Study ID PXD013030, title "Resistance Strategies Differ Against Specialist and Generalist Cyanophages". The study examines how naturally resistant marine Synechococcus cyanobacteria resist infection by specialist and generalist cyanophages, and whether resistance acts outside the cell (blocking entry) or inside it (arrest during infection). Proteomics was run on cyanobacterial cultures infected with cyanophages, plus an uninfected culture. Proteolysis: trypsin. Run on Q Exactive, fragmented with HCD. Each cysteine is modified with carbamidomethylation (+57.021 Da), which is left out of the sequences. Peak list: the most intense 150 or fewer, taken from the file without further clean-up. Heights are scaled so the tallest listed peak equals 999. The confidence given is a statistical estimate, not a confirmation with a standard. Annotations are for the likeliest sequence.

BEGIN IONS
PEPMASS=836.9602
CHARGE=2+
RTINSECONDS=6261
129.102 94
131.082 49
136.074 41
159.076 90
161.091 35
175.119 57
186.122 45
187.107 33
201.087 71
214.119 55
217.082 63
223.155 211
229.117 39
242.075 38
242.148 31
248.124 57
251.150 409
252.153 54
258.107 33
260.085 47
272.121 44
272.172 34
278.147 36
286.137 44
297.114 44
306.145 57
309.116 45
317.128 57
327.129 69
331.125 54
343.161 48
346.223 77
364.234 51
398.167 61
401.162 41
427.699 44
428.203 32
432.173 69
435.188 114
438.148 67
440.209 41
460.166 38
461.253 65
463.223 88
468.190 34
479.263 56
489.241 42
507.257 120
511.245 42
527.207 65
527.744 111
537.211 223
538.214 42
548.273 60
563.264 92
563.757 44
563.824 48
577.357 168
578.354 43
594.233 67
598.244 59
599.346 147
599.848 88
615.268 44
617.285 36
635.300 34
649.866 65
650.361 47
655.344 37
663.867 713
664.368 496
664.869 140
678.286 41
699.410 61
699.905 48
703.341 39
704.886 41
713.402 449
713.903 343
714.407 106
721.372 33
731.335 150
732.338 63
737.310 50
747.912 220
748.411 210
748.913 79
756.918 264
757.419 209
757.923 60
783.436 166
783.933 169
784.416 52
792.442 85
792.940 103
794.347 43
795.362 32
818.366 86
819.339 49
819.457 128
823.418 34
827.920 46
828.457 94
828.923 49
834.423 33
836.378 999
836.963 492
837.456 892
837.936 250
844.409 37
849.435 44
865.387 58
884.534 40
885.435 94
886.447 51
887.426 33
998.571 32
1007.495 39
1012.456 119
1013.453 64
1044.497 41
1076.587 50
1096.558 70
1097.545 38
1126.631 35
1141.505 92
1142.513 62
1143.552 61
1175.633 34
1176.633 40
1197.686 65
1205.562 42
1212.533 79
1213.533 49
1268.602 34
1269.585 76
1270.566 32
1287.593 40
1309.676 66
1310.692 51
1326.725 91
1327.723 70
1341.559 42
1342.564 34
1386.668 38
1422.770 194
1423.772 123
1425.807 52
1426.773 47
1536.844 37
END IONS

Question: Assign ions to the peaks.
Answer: 161.091 (y(2)+), 248.124 (y(3)+), 1096.558 (y(11)+), 1309.676 (y(13)+), 655.344 (y(13)++), 1422.770 (y(14)+), 251.150 (b(2)+), 364.234 (b(3)+), 577.357 (b(5)+), 563.824 (b(10)++), 1197.686 (b(11)+), 599.346 (b(11)++), 1326.725 (b(12)+), 663.867 (b(12)++), 1425.807 (b(13)+), 713.402 (b(13)++), 756.918 (b(14)++), 792.442 (b(15)++), 885.435 (y(9)-NH3+), 346.223 (b(3)-H2O+), 704.886 (b(13)-NH3++), 747.912 (b(14)-H2O++), 783.436 (b(15)-H2O++), 223.155 (a(2)+), 836.963 (precursor++), 131.082 (int(SA-CO)), 159.076 (int(SA)), 187.107 (int(VS)), 201.087 (int(AE)), 229.117 (int(EV)), 252.153 (b(2)+ 13C), 599.848 (b(11)++ 13C), 664.368 (b(12)++ 13C), 664.869 (b(12)++ 13C2), 713.903 (b(13)++ 13C), 714.407 (b(13)++ 13C2), 748.411 (b(14)-H2O++ 13C), 748.913 (b(14)-H2O++ 13C2), 757.419 (b(14)++ 13C), 757.923 (b(14)++ 13C2), 783.933 (b(15)-H2O++ 13C), 792.940 (b(15)++ 13C), 886.447 (y(9)-NH3+ 13C), 1327.723 (b(12)+ 13C), 1423.772 (y(14)+ 13C)

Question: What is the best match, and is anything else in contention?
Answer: HLLGRPPINQAEVSAA
Conf.: 0.99
Also possible: none close

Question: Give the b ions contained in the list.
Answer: b2, b3, b5, b10, b11, b12, b13, b14 and b15.